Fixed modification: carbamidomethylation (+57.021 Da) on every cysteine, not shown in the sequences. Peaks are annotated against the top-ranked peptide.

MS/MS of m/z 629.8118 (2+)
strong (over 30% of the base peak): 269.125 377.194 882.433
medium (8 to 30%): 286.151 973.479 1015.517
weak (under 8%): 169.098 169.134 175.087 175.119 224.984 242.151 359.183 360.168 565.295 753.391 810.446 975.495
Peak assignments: 175.119 y(1) +R; 377.194 y(2) +W[Oxidation]; 973.479 y(8); 565.295 y(9)²⁺ +R; 286.151 b(2) +ER; 882.433 b(8); 359.183 y(2)-H2O; 360.168 y(2)-NH3; 269.125 b(2)-NH3
Potential peptides: {"ERPVEVGDW[Oxidation]R": "about even, 40%", "another sequence or form": "about even, 60%"}

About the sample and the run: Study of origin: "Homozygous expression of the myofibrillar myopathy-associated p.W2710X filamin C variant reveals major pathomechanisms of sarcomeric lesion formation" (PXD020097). Organism of origin: Mus musculus. Recorded for this sample: material: soleus muscle fiber sarcoplasm, laser-microdissected; extract: tryptic digest. Digestion enzyme: trypsin. Mass spectrometer used: Q Exactive.